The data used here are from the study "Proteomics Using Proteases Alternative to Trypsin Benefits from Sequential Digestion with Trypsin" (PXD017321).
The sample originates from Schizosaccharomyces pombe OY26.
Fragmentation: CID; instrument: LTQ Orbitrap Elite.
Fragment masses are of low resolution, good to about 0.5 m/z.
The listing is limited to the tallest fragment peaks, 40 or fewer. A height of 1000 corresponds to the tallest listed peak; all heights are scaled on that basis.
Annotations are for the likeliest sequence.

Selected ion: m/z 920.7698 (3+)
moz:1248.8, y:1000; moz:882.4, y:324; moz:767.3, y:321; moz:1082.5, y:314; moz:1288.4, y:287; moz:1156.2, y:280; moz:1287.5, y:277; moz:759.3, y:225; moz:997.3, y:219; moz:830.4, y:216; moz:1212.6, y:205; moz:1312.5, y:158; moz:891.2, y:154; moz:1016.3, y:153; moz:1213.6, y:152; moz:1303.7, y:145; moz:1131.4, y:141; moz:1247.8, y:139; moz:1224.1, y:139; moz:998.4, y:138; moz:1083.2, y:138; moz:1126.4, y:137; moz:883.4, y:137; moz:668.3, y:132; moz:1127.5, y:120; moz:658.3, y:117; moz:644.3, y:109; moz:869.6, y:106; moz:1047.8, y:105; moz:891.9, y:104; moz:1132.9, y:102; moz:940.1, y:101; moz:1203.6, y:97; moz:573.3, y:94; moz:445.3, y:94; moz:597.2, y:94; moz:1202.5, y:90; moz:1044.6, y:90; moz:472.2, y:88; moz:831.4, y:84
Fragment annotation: y9++ or y14-H2O+++ 472.2; b5 597.2; y6 658.3; b6 668.3; y7 759.3; b7 767.3; y8 830.4; y8 iso1 831.4; b8 or y17++ 882.4; b25+++ 891.2; y18++ 940.1; b9 or y19++ 997.3; y10 1044.6; y21++ 1082.5; b10 1126.4; b10 iso1 1127.5; y11 1131.4; y22++ 1156.2; y12 1202.5; y23-H2O++ 1203.6; y23++ 1212.6; b24++ 1287.5; y25++ 1312.5
Candidate sequences:
  HQALFAVDDESDDDASTLATSKQKPA [99%]
Chemical formula: C116H182N32O46
Calculated monoisotopic mass: 2759.2886 Da
Bond coverage: 16 of 25
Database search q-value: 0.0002
Source protein: Uncharacterized protein C26H5.07c (SPAC26H5.07c, O13989)
Position in protein: 480-505
Protein's organism: Schizosaccharomyces pombe
Neutral mass: 2759.288 Da
Order taken from the database: Q2-A3, D9-E10, S11-D14, T17-L18, S21-K24